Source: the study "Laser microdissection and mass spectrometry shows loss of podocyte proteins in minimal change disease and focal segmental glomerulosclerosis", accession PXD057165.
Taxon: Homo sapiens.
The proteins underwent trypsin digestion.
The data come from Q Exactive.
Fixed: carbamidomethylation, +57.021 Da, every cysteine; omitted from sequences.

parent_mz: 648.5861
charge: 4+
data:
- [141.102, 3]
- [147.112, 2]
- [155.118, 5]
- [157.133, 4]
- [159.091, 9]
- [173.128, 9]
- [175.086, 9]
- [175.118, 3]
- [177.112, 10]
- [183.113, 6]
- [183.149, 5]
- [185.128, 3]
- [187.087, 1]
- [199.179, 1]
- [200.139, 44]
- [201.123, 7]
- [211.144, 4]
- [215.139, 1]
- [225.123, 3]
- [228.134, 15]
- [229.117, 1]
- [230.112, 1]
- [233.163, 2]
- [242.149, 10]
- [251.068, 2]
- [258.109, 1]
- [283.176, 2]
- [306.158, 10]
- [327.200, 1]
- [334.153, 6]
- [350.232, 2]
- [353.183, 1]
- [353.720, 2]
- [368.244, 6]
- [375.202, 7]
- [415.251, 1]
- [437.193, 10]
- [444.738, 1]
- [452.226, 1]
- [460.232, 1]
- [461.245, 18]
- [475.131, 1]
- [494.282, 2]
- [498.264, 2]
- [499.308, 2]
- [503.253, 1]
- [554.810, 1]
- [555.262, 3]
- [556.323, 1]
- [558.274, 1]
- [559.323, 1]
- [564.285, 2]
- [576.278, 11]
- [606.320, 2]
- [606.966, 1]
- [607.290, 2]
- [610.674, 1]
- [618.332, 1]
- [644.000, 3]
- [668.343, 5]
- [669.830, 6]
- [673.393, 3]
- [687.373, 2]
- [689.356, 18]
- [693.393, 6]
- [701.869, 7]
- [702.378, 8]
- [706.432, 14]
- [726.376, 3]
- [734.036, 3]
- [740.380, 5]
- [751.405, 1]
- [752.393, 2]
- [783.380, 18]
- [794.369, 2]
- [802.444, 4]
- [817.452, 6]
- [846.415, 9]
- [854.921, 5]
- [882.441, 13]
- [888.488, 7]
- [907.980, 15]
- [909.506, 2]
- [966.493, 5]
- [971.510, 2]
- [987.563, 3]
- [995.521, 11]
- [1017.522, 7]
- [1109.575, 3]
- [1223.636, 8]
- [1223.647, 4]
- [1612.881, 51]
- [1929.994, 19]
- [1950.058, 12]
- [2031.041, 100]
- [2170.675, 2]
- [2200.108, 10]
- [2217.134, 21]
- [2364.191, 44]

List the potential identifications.
NIFWTDSNLDRIEVAKLDGTQR - 0.99

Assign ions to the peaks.
159.091  immonium W
175.118  y1
200.139  a2
201.123  int LD-CO
228.134  b2
229.117  int LD
230.112  int TQ
306.158  int FW-CO
334.153  int FW
375.202  b3
461.245  y4
494.282  y9^2
576.278  y5
644.000  y17^3
689.356  y6
693.393  y12^2
794.369  b13-NH3^2
817.452  y7
888.488  y8
907.980  y16^2
987.563  y9
1929.994  y17
2031.041  y18
2200.108  y19-NH3
2217.134  y19
2364.191  y20

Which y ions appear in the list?
y1, y4, y5, y6, y7, y8, y9, y12, y16, y17, y18, y19 and y20.

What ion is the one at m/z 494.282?
The signal at m/z 494.282 is annotated y9^2: the last 9 residues (VAKLDGTQR), charge 2+.

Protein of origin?
Nidogen-1 (NID1, P14543), residues 1034 to 1055.